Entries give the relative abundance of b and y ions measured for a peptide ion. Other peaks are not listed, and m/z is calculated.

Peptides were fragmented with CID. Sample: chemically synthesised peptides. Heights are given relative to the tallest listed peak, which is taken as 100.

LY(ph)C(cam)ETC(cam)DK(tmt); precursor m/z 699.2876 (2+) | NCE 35
357.121 52 b2
376.276 50 y1
441.215 2 y5 2+
491.303 59 y2
517.152 30 b3
521.231 25 y6 2+
642.746 11 y7 2+
646.194 62 b4
651.333 100 y3
747.242 19 b5
752.381 72 y4
881.424 31 y5
907.273 18 b6
1022.299 19 b7
1041.454 81 y6

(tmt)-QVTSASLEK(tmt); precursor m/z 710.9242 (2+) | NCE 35
353.221 2 y4 2+
358.229 74 b1
376.276 65 y1
432.255 2 y6 2+
457.297 54 b2
505.318 37 y2
532.313 4 y8 2+
558.345 38 b3
618.402 37 y3
645.377 34 b4
705.434 18 y4
716.414 11 b5
776.472 38 y5
803.446 25 b6
863.504 55 y6
916.530 18 b7
964.551 100 y7
1045.573 53 b8
1063.620 85 y8

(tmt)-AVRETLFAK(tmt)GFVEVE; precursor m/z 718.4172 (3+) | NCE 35
247.129 4 y2
343.213 4 b4 2+
376.171 4 y3
450.279 4 b6 2+
523.813 8 b7 2+
556.377 8 b3
559.332 8 b8 2+
622.308 15 y5
627.850 31 y9 2+
679.330 8 y6
684.392 8 y10 2+
685.419 23 b4
737.961 15 b9 2+
766.472 12 b10 2+
840.006 31 b11 2+
877.488 12 y13 2+
889.540 38 b12 2+
899.551 8 b6
927.022 12 y14 2+
954.061 100 b13 2+
1003.596 15 b14 2+
1036.588 4 y7
1107.625 4 y8
1117.657 4 b8